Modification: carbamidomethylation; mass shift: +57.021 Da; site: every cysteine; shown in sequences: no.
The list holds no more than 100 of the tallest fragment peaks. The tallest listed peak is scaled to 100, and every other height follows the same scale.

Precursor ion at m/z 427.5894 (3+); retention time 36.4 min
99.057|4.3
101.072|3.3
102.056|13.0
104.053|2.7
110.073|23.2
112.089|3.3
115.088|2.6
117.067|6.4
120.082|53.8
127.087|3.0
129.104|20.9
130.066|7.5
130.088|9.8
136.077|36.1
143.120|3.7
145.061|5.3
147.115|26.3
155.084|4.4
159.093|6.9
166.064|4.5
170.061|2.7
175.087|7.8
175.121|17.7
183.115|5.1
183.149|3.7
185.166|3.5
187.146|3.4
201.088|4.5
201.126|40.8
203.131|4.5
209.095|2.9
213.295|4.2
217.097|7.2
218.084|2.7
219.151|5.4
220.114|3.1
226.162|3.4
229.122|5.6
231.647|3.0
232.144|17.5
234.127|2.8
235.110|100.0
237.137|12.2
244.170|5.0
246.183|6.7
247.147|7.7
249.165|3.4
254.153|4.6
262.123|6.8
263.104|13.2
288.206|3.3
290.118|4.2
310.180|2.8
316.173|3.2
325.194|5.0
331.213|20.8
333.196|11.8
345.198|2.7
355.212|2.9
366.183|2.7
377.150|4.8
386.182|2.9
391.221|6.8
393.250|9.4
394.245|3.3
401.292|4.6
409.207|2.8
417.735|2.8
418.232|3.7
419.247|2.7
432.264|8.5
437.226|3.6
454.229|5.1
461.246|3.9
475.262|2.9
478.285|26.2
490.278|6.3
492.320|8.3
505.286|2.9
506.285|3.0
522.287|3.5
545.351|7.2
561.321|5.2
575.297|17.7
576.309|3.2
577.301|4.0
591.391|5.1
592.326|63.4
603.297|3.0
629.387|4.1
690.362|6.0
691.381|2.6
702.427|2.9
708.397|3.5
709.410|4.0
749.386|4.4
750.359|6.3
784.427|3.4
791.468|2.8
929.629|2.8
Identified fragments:
147.115 → y1
246.183 → y2
393.250 → y3
492.320 → y4
591.391 → y5
791.468 → y7
237.137 → b2
490.278 → b5
561.321 → b6
690.362 → b7
129.104 → y1-H2O
130.088 → y1-NH3
702.427 → y6-H2O
316.173 → b3-H2O
254.153 → internal-PGV
475.262 → internal-EVVF
102.056 → immonium E
110.073 → immonium H
120.082 → immonium F
Sequence: VHPGVAEVVFVK
Match confidence: 0.98
Alternative assignments: none
Modifications: none | Formula: C61H97N15O15 | Monoisotopic mass: 1279.7289 Da | Bonds covered: 8 of 11 | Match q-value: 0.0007 | Protein: Polymerase delta-interacting protein 3 (POLDIP3, Q9BY77) | Protein's organism: Homo sapiens | Specificity: one end was not made by the enzyme

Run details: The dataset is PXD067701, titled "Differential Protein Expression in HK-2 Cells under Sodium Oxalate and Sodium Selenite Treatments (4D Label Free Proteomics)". Source organism: Homo sapiens. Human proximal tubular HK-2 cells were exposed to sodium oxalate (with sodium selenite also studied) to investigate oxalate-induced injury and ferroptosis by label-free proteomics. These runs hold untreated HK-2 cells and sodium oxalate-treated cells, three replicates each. Experimental condition: strain: HK-2; material: cells. Protein digestion was performed with trypsin. Tandem mass spectra were obtained on Q Exactive by means of HCD fragmentation.